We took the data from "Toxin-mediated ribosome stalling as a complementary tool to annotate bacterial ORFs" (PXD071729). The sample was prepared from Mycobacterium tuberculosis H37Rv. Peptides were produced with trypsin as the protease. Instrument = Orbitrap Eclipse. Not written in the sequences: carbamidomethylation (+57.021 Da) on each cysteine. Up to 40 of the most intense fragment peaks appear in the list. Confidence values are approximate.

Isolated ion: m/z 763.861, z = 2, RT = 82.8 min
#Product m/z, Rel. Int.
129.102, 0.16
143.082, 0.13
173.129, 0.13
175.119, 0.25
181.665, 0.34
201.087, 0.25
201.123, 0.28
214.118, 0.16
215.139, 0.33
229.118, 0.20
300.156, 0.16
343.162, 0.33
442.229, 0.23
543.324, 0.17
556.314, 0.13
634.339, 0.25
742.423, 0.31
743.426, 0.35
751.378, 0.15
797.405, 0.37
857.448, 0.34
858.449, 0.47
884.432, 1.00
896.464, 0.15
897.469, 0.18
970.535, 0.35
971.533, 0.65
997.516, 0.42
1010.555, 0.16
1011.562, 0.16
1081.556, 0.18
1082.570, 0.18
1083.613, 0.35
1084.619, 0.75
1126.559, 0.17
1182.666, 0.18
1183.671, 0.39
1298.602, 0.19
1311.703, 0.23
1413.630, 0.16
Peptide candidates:
1) IDGDELSYSLQMR - 99%
PTMs: none
Formula: C64H103N17O24S
Calculated mass: 1525.7083 Da
Bonds covered: 8 of 12
Measured neutral mass: 1525.707 Da
Order not fixed by the main ion series: G3-D4, S9-M12
Peaks accounted for:
ion	m/z
y(7)	884.432
y(8)	997.516
y(6)	797.405
a(2)	201.123
y(1)	175.119
y(5)	634.339
b(2)	229.118
y(11)	1298.602
y(9)	1126.559
y(12)	1413.630
Probable second peptide in the scan: AAAEVLIDQATARPV/2 at m/z 762.92, with b(2) 143.082, b(3) 214.118, y(2) 215.139, b(4) 343.162, b(5) 442.229, y(5) 543.324, y(7) 742.423, y(8) 857.448, y(9) 970.535, y(10) 1083.613